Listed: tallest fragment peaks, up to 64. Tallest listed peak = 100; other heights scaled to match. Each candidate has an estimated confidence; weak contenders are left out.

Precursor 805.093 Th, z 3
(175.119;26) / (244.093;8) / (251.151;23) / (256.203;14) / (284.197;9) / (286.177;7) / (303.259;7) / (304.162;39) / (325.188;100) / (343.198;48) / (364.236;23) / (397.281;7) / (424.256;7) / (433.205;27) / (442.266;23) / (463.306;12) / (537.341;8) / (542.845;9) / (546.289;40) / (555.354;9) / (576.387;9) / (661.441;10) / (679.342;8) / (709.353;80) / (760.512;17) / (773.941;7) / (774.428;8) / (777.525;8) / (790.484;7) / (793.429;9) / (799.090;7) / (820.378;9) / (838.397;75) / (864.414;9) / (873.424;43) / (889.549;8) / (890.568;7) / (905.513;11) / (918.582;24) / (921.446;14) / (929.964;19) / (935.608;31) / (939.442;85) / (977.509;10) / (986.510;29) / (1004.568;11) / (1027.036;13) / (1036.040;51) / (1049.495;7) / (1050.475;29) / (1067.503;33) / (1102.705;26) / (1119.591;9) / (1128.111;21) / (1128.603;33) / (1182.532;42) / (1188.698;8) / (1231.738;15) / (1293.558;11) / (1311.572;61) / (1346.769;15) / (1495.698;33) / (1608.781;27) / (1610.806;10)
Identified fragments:
ion	m/z
y1	175.12
y2	304.16
y3	433.21
y4	546.29
y5	709.35
y6	838.40
y7	939.44
y8	1067.50
y9	1182.53
y10	1311.57
y11	1495.70
y12	1608.78
y13^2	873.42
y14^2	929.96
y15^2	986.51
y16^2	1036.04
y17^2	1128.11
b3	343.20
b4	442.27
b5	555.35
b8	918.58
b9	1102.71
b10	1231.74
b11	1346.77
y6-H2O	820.38
y8-H2O	1049.50
y8-NH3	1050.48
y10-H2O	1293.56
y13-H2O^2	864.41
y15-H2O^2	977.51
y16-H2O^2	1027.04
y17-NH3^2	1119.59
b3-H2O	325.19
b4-H2O	424.26
b5-H2O	537.34
b9-H2O^2	542.85
precursor-H2O^3	799.09
int. DQ	244.09
int. LH	251.15
int. K(prop)V-CO	256.20
int. K(prop)V	284.20
int. TK(prop)	286.18
int. ILH	364.24
int. K(prop)VI	397.28
int. VILH	463.31
y17^2 iso1	1128.60
Rank 1: GTK(prop)VILHLK(prop)EDQTEYLEER
How sure: strong, 90%
Mods: propionylation on K3 and propionylation on K9 | Monoisotopic mass: 2412.2537 Da | Matched intensity: 87% | Backbone bonds with an ion: 17 of 18 | Stretches of unproven order: G1-T2

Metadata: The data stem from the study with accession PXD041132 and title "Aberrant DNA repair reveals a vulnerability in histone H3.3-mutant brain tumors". The sample material stems from Homo sapiens. The study asks how pediatric glioma histone H3.3 mutations (K27M, G34R, G34V) affect histone modifications alongside aberrant DNA repair. U2OS cells expressing SNAP-tagged wild-type or mutant H3.3 were extracted, and histone bands were profiled for post-translational modifications by label-free LC-MS/MS, with solvent blanks included. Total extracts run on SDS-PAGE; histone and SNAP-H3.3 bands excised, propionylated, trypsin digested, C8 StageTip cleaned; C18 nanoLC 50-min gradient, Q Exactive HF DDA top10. Conditions of this sample: strain: U2OS; material: cells (histone gel bands from total extract). Digestion: trypsin. Spectra were acquired by HCD fragmentation; the instrument was Q Exactive HF.